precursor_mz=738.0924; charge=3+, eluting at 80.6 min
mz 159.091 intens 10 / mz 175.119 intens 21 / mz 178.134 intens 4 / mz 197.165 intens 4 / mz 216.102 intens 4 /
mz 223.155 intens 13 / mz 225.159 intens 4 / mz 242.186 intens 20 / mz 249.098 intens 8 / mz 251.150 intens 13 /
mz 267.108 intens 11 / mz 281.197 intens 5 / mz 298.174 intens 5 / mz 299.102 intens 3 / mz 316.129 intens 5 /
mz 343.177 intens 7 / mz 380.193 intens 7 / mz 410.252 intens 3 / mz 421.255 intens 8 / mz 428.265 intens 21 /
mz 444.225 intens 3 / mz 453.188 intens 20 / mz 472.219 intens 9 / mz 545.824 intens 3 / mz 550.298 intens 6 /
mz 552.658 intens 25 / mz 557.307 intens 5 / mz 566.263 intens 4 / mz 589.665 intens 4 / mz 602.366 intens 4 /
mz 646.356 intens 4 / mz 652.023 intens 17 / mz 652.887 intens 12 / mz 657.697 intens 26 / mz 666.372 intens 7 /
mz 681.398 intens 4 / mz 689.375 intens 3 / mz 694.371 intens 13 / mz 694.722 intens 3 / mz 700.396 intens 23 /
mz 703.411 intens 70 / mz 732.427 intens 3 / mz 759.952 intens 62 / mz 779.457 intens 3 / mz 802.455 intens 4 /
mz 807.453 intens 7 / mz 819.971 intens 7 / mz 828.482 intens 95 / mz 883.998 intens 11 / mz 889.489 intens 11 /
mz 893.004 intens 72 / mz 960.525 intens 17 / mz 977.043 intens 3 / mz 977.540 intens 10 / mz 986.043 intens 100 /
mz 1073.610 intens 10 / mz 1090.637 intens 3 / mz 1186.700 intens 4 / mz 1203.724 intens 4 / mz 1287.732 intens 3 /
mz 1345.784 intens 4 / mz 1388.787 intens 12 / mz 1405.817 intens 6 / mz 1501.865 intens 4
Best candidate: LKWEHITTLIASLREFVR
Confidence in the match: 0.99
PTMs: none
Molecular formula: C103H166N28O26
Calculated mass: 2211.2528 Da
Error: +1.2 ppm
Matched intensity: 86%
Cleavages seen: 12 of 17
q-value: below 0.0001
From protein: mitogen-activated protein kinase kinase kinase (MAP3K5, A0A8C0M897)
Residues: 1074-1091
What each peak is: {"175.119": "y1 +R", "421.255": "y3 +FV", "550.298": "y4 +E", "1090.637": "y9", "545.824": "y9²⁺", "1203.724": "y10 +L", "602.366": "y10²⁺", "652.887": "y11²⁺ +T", "1405.817": "y12 +T", "703.411": "y12²⁺", "759.952": "y13²⁺ +I", "828.482": "y14²⁺ +H", "893.004": "y15²⁺ +E", "986.043": "y16²⁺ +W", "657.697": "y16³⁺", "700.396": "y17³⁺ +K", "242.186": "b2 +LK", "428.265": "b3 +W", "557.307": "b4 +E", "694.371": "b5 +H", "807.453": "b6 +I", "689.375": "y5-NH3", "802.455": "y6-NH3", "889.489": "y7-NH3", "960.525": "y8-NH3", "1073.610": "y9-NH3", "1186.700": "y10-NH3", "1287.732": "y11-NH3", "1388.787": "y12-NH3", "1501.865": "y13-NH3", "819.971": "y14-NH3²⁺", "883.998": "y15-H2O²⁺", "977.043": "y16-H2O²⁺", "225.159": "b2-NH3", "666.372": "a5", "779.457": "a6", "223.155": "int HI-CO", "249.098": "int EH-H2O", "251.150": "int HI", "267.108": "int EH", "316.129": "int WE", "380.193": "int EHI", "444.225": "int KWE", "453.188": "int WEH", "159.091": "imm W"}

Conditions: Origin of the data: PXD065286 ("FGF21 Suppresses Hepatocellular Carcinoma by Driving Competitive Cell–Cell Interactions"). The sample analysed here came from Canis lupus familiaris. Recorded for this sample: strain: MDCK; material: cells; genotype: FLAG-tagged ASK1 stable expression with tetracycline-inducible Scrib shRNA; extract: biotin switch, anti-FLAG immunoprecipitation of ASK1, trypsin digest. The digesting enzyme was trypsin. Mass spectrometer used: Q Exactive.